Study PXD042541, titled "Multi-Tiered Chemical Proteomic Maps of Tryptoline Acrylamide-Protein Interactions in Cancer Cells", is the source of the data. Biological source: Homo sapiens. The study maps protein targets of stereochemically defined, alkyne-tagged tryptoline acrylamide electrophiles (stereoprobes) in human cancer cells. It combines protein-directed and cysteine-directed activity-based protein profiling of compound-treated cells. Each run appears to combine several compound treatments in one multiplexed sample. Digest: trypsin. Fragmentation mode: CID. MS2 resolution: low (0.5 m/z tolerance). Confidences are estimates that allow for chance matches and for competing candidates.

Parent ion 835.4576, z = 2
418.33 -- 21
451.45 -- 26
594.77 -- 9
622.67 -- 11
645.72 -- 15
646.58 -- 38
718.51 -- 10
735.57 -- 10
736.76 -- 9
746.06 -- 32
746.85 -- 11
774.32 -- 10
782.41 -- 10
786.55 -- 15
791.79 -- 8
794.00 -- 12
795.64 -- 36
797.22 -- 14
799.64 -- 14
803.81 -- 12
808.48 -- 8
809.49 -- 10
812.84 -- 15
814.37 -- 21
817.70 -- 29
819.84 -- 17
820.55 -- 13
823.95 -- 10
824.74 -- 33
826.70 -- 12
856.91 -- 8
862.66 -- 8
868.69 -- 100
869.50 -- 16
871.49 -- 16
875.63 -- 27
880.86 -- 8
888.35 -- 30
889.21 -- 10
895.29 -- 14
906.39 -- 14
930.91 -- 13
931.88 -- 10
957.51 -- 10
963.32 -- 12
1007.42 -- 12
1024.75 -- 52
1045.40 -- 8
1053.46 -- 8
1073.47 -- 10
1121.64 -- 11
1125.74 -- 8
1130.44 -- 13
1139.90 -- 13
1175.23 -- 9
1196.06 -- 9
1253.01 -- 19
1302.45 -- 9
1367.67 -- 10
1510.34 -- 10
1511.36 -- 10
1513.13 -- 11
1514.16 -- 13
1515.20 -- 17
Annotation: 418.33 (b1); 646.58 (b3); 795.64 (y7); 826.70 (precursor-H2O++); 875.63 (b6); 1024.75 (y10); 1121.64 (b8 or y11-H2O); 1139.90 (y11); 1253.01 (y12)
Matches:
* [TMTpro]-LLDGGDFVSLSSR (prob. 90%)
Calculated monoisotopic mass: 1668.9007 Da
Mass error: -0.1 ppm
Explained intensity: 22%
Cleavages seen: 4 of 12
Measured neutral mass: 1668.901 Da
Residues the ladder does not order: G4-D6, F7-R13